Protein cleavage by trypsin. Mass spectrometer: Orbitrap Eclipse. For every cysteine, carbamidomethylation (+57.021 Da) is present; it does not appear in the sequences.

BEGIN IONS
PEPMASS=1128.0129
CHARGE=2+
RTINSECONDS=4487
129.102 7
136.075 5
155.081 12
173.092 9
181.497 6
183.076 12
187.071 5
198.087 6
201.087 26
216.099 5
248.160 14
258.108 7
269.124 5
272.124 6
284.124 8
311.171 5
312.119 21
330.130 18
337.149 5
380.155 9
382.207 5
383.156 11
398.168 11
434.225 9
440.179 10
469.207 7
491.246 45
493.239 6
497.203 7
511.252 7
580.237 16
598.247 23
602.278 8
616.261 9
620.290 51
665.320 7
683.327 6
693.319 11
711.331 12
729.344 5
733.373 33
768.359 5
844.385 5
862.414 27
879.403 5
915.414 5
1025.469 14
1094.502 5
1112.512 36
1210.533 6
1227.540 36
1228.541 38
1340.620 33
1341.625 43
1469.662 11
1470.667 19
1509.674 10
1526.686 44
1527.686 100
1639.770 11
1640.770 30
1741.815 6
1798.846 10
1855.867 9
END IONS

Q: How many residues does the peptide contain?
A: Peptide length = 22 residues.

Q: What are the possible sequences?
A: EAEAGGTLGELDSYEIEGGETK (99%)

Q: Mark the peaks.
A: y1-H2O (129.102); Imm-Y (136.075); a2 (173.092); b2-H2O (183.076); internal GE (187.071); internal GGT-H2O (198.087); b2 (201.087); internal GGT (216.099); y2 (248.160); internal EAG (258.108); internal AEA (272.124); b3-H2O (312.119); b3 (330.130); b4-H2O (383.156); y4 (434.225); b5-H2O (440.179); y5 (491.246); b6-H2O (497.203); b7-H2O (598.247); y6-H2O (602.278); b7 (616.261); y6 (620.290); b8-H2O (711.331); b8 (729.344); y7 (733.373); b9-H2O (768.359); y8 (862.414); b10 (915.414); y10-H2O (1094.502); y10 (1112.512); y11 (1227.540); y11 M+1 (1228.541); y12 (1340.620); y12 M+1 (1341.625); y13 (1469.662); y14-NH3 (1509.674); y14 (1526.686); y15 (1639.770)

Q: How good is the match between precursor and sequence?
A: That is an error of -0.5 ppm, since the calculated m/z is 1128.0135.

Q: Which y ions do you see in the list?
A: y2, y4, y5, y6, y7, y8, y10, y11, y12, y13, y14 and y15.